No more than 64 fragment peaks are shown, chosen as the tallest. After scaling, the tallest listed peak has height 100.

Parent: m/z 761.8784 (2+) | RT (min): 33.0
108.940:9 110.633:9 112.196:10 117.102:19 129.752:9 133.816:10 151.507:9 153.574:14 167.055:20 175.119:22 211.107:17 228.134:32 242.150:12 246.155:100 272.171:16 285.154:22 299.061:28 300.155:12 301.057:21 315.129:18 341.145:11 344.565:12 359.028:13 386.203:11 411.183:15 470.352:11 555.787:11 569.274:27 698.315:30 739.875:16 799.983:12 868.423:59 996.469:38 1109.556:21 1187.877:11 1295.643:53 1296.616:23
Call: VQGELQGIEHADAR
Certainty: confident
Modifications: none
Monoisotopic mass: 1521.7536 Da
Precursor error: -7.4 ppm
Matched intensity: 59%
Bond coverage: 9 of 13
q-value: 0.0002
Organism: Nitrospira moscoviensis
Precursor neutral mass: 1521.742 Da
Order taken from the database: V1-Q2, G7-I8, H10-D12
Matched peaks:
175.119  y1
211.107  b2-NH3
228.134  b2
242.150  internal LQ
246.155  y2
285.154  b3
300.155  internal GEL
315.129  internal QGE
569.274  y5
698.315  y6
868.423  y8
996.469  y9
1109.556  y10
1295.643  y12

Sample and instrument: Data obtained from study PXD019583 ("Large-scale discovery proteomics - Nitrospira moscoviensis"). Sample source (organism): Nitrospira moscoviensis. Experimental condition: run type: fraction series; strain: M-1; genome: NZ_CP011801.1; material: cells; medium: NOB mineral salts medium with nitrite; setting: membrane bioreactor, steady state; extract: soluble protein fraction, high pH reversed-phase fractionated; fraction: high pH fraction 2. Peptides were generated by digestion with trypsin. Data acquired on Q Exactive.